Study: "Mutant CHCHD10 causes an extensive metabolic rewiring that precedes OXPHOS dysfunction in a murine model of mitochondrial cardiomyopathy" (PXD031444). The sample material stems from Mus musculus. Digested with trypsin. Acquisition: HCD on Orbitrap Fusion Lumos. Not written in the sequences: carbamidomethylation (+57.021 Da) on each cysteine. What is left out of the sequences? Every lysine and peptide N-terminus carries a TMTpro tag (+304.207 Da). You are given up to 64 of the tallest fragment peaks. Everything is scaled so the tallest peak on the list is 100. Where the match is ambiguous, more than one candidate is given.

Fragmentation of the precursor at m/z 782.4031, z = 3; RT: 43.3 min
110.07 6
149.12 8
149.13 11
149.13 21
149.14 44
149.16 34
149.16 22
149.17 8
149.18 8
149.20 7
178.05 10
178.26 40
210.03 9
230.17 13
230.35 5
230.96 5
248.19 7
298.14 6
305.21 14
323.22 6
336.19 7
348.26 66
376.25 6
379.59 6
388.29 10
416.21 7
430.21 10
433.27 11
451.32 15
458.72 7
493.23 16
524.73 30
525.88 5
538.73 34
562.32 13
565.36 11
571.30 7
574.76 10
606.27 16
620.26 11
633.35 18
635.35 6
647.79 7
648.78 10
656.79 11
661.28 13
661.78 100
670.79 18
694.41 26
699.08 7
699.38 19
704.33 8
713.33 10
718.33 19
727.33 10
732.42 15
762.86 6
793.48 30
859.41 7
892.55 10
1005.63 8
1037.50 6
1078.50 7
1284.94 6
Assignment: QEHCGCYTLVVENK (confident)
PTMs: only the fixed ones
Chemical formula: C88[13C]14H163N23[15N]4O31S2
Monoisotopic mass: 2344.1801 Da
Error: +3.1 ppm
Matched intensity: 39%
Backbone bonds with an ion: 13 of 13
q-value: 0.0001
Protein: Myosin light chain kinase, smooth muscle (Mylk, Q6PDN3)
Organism: Mus musculus
Order not shown by the fragments: none
Fragment annotation:
- 661.78: b8-H2O^2+
- 538.73: b6^2+
- 793.48: y4
- 694.41: y3
- 699.38: b3
- 718.33: b9-H2O^2+
- 670.79: b8^2+
- 451.32: y1
- 305.21: tag ion
- 562.32: b2
- 620.26: b7^2+
- 565.36: y2
- 433.27: b1
- 430.21: b4^2+
- 727.33: b9^2+
- 892.55: y5
- 1005.63: y6
- 458.72: b5^2+
- 859.41: b4
- 110.07: Imm-H